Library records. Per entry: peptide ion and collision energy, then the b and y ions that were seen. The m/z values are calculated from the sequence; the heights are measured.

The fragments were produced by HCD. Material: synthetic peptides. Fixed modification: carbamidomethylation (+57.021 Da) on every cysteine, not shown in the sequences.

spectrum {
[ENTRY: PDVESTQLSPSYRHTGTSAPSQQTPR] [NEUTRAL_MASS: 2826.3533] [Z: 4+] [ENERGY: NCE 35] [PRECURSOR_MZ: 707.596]
"m/z","INTENSITY","ion"
"175.119","25","y1"
"213.087","100","b2"
"272.172","25","y2"
"312.155","37","b3"
"373.219","10","y3"
"407.214","33","y7++"
"441.198","45","b4"
"501.278","23","y4"
"528.230","22","b5"
"629.337","19","y5"
"716.369","53","y6"
"757.336","29","b7"
"796.395","12","y22+++"
"799.384","6","b14++"
"813.421","90","y7"
"870.420","8","b8"
"884.458","12","y8"
"887.435","7","y16++"
"935.961","45","y17++"
"971.490","20","y9"
"979.477","24","y18++"
"1056.503","9","b20++"
"1230.607","9","y12"
}

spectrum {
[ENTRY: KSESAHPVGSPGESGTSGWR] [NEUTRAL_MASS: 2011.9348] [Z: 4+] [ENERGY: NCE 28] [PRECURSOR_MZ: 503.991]
"m/z","INTENSITY","ion"
"173.092","1","b3++"
"175.119","3","y1"
"418.220","8","y3"
"418.717","3","b8++"
"450.881","1","b14+++"
"490.743","16","b10++"
"503.246","9","b5"
"504.239","100","y15+++"
"505.252","14","y4"
"567.781","18","b12++"
"606.299","4","y5"
"632.302","16","b13++"
"640.305","8","b6"
"663.321","10","y6"
"675.818","3","b14++"
"750.353","6","y7"
"980.480","1","b10"
}

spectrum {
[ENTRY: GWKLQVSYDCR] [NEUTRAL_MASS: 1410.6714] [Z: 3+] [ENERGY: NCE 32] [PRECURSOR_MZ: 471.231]
"m/z","INTENSITY","ion"
"175.119","8","y1"
"244.108","13","b2"
"307.124","3","y4++"
"307.176","3","b5++"
"335.150","100","y2"
"372.203","3","b3"
"400.227","1","b7++"
"450.177","35","y3"
"485.287","9","b4"
"584.793","10","y9++"
"613.240","50","y4"
"613.346","19","b5"
"700.272","74","y5"
"712.414","7","b6"
"799.340","15","y6"
"927.399","6","y7"
"1040.483","6","y8"
}

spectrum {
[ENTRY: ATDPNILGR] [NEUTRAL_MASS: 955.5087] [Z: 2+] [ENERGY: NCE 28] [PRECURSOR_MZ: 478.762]
"m/z","INTENSITY","ion"
"173.092","16","b2"
"175.119","2","y1"
"232.140","10","y2"
"286.679","1","y5++"
"288.119","7","b3"
"335.206","65","y6++"
"345.224","19","y3"
"385.172","1","b4"
"392.719","16","y7++"
"443.243","1","y8++"
"458.309","8","y4"
"499.215","1","b5"
"572.352","12","y5"
"612.299","3","b6"
"669.404","100","y6"
"725.383","1","b7"
"784.431","44","y7"
"885.479","2","y8"
}

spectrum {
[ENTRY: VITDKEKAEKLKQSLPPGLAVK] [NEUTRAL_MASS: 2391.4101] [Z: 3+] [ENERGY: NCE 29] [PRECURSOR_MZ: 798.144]
"m/z","INTENSITY","ion"
"147.113","15","y1"
"213.160","17","b2"
"244.166","2","y5++"
"246.181","11","y2"
"314.207","3","b3"
"317.218","8","y3"
"341.218","3","y7++"
"429.234","4","b4"
"557.329","6","b5"
"569.353","13","y11++"
"571.824","4","b10++"
"584.377","8","y6"
"625.895","3","y12++"
"628.366","15","b11++"
"681.429","100","y7"
"686.372","7","b6"
"689.943","6","y13++"
"692.414","33","b12++"
"756.443","19","b13++"
"789.983","13","y15++"
"794.513","10","y8"
"799.959","12","b14++"
"814.467","6","b7"
"854.030","12","y16++"
"856.501","59","b15++"
"881.545","22","y9"
"885.504","2","b8"
"905.028","5","b16++"
"918.551","14","y17++"
"982.065","4","b18++"
"982.599","16","y18++"
"1009.604","23","y10"
"1014.547","6","b9"
"1038.607","7","b19++"
"1040.112","9","y19++"
"1074.125","24","b20++"
"1090.636","41","y20++"
"1123.660","12","b21++"
"1137.699","10","y11"
"1142.642","4","b10"
"1250.783","3","y12"
"1255.726","8","b11"
}

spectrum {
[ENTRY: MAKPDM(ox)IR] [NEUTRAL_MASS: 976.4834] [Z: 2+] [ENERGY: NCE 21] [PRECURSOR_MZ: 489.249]
"m/z","INTENSITY","ion"
"175.119","1","y1"
"203.085","5","b2"
"324.163","1","y5++"
"331.180","11","b3"
"388.210","52","y6++"
"423.729","13","y7++"
"435.238","4","y3"
"543.260","4","b5"
"550.265","1","y4"
"647.318","100","y5"
"775.413","9","y6"
"803.379","1","b7"
"846.450","5","y7"
}